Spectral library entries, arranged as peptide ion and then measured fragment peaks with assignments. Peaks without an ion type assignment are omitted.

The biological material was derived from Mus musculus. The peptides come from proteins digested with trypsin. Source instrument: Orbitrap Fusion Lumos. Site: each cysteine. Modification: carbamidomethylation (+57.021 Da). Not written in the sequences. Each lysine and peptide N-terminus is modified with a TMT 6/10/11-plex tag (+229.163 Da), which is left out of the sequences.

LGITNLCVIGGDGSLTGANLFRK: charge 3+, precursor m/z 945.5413
mz 133.043 y 224 ion imm. C(cam),
mz 216.099 y 83 ion int(TN),
mz 228.135 y 60 ion int(NL),
mz 230.171 y 999 ion whole tag,
mz 232.112 y 102 ion int(CV-CO),
mz 260.107 y 66 ion int(CV),
mz 315.260 y 237 ion a1,
mz 329.183 y 63 ion int(ITN),
mz 343.255 y 283 ion b1,
mz 376.277 y 263 ion y1,
mz 400.277 y 408 ion b2,
mz 485.366 y 179 ion a3,
mz 513.361 y 354 ion b3,
mz 515.351 y 54 ion y2-NH3,
mz 596.397 y 52 ion b4-H2O,
mz 614.409 y 276 ion b4,
mz 662.421 y 111 ion y3-NH3,
mz 696.913 y 241 ion y11 2+,
mz 697.414 y 281 ion y11 2+ iso1,
mz 700.458 y 64 ion a5,
mz 728.452 y 678 ion b5,
mz 811.450 y 54 ion y14 2+,
mz 811.949 y 71 ion y14 2+ iso1,
mz 813.541 y 134 ion a6,
mz 841.536 y 325 ion b6,
mz 889.546 y 72 ion y5-NH3,
mz 973.571 y 127 ion a7,
mz 1001.567 y 387 ion b7,
mz 1017.607 y 72 ion y7-NH3,
mz 1034.632 y 102 ion y7,
mz 1072.640 y 71 ion a8,
mz 1100.634 y 127 ion b8,
mz 1118.656 y 58 ion y8-NH3,
mz 1135.678 y 92 ion y8,
mz 1375.789 y 70 ion y11-NH3,
mz 1392.818 y 274 ion y11,
mz 1393.820 y 274 ion y11 iso1,
mz 1507.843 y 69 ion y12,
mz 1621.888 y 125 ion y14,
mz 1622.893 y 183 ion y14 iso1,
mz 1734.979 y 50 ion y15,
mz 1735.976 y 70 ion y15 iso1
Reliability: 0.99

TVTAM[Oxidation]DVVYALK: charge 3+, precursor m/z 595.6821
mz 136.076 y 718 ion imm. Y,
mz 207.113 y 172 ion int(YA-CO),
mz 219.080 y 38 ion int(AM[Oxidation]),
mz 230.171 y 589 ion whole tag,
mz 235.075 y 32 ion int(M[Oxidation]D-CO),
mz 235.108 y 80 ion int(YA),
mz 235.144 y 81 ion int(VY-CO),
mz 263.070 y 230 ion int(M[Oxidation]D),
mz 263.140 y 67 ion int(VY),
mz 331.219 y 126 ion b1,
mz 334.108 y 124 ion int(AM[Oxidation]D),
mz 376.277 y 999 ion y1,
mz 402.293 y 48 ion a2,
mz 430.287 y 344 ion b2,
mz 435.155 y 62 ion int(TAM[Oxidation]D),
mz 489.361 y 905 ion y2,
mz 513.324 y 123 ion b3-H2O,
mz 531.335 y 483 ion b3,
mz 560.398 y 710 ion y3,
mz 574.377 y 85 ion a4,
mz 584.362 y 127 ion b4-H2O,
mz 602.372 y 968 ion b4,
mz 685.409 y 78 ion b5-CH4SO,
mz 723.462 y 645 ion y4,
mz 749.408 y 198 ion b5,
mz 800.436 y 691 ion b6-CH4SO,
mz 822.530 y 169 ion y5,
mz 864.434 y 985 ion b6,
mz 899.504 y 113 ion b7-CH4SO,
mz 963.503 y 267 ion b7,
mz 998.572 y 42 ion b8-CH4SO,
mz 1062.572 y 57 ion b8
Reliability: 0.99

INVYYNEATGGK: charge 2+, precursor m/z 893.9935
mz 230.171 y 999 ion whole tag,
mz 315.260 y 205 ion a1,
mz 343.255 y 180 ion b1,
mz 376.277 y 157 ion y1,
mz 433.298 y 78 ion y2,
mz 457.298 y 515 ion b2,
mz 490.320 y 180 ion y3,
mz 528.372 y 248 ion a3,
mz 556.365 y 183 ion b3,
mz 591.368 y 130 ion y4,
mz 662.403 y 115 ion y5,
mz 691.432 y 111 ion a4,
mz 719.429 y 105 ion b4
Reliability: 0.99

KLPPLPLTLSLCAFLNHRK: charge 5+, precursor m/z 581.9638
mz 120.081 y 52 ion imm. F,
mz 133.043 y 39 ion imm. C(cam),
mz 173.129 y 55 ion int(LS-CO),
mz 183.150 y 56 ion int(LP-CO),
mz 201.124 y 20 ion int(LS),
mz 204.081 y 20 ion int(CA-CO),
mz 211.145 y 61 ion int(LP),
mz 230.171 y 123 ion whole tag,
mz 232.076 y 23 ion int(CA),
mz 294.182 y 108 ion int(PLT-H2O),
mz 294.218 y 33 ion b1 2+,
mz 308.198 y 26 ion int(LPP),
mz 312.192 y 47 ion int(PLT),
mz 326.709 y 18 ion y3-NH3 2+,
mz 335.222 y 111 ion y3 2+,
mz 350.760 y 292 ion b2 2+,
mz 376.277 y 79 ion y1,
mz 379.144 y 33 ion int(CAF),
mz 383.730 y 17 ion y4-NH3 2+,
mz 392.244 y 21 ion y4 2+,
mz 399.287 y 167 ion b3 2+,
mz 447.813 y 30 ion b4 2+,
mz 448.786 y 20 ion y5 2+,
mz 504.356 y 999 ion b5 2+,
mz 515.352 y 23 ion y2-NH3,
mz 522.320 y 85 ion y6 2+,
mz 549.328 y 20 ion y7-NH3 2+,
mz 552.882 y 40 ion b6 2+,
mz 557.839 y 147 ion y7 2+,
mz 587.429 y 65 ion b1,
mz 609.424 y 191 ion b7 2+,
mz 629.341 y 39 ion y8-NH3 2+,
mz 637.854 y 311 ion y8 2+,
mz 650.943 y 141 ion b8-H2O 2+,
mz 659.948 y 137 ion b8 2+,
mz 669.437 y 30 ion y3,
mz 694.396 y 138 ion y9 2+,
mz 700.513 y 102 ion b2,
mz 728.907 y 22 ion y10-H2O 2+,
mz 729.400 y 29 ion y10-NH3 2+,
mz 737.913 y 268 ion y10 2+,
mz 751.001 y 36 ion b10-H2O 2+,
mz 766.453 y 23 ion y4-NH3,
mz 794.454 y 47 ion y11 2+,
mz 844.978 y 65 ion y12 2+,
mz 979.707 y 28 ion a5,
mz 1007.703 y 103 ion b5
Reliability: 0.99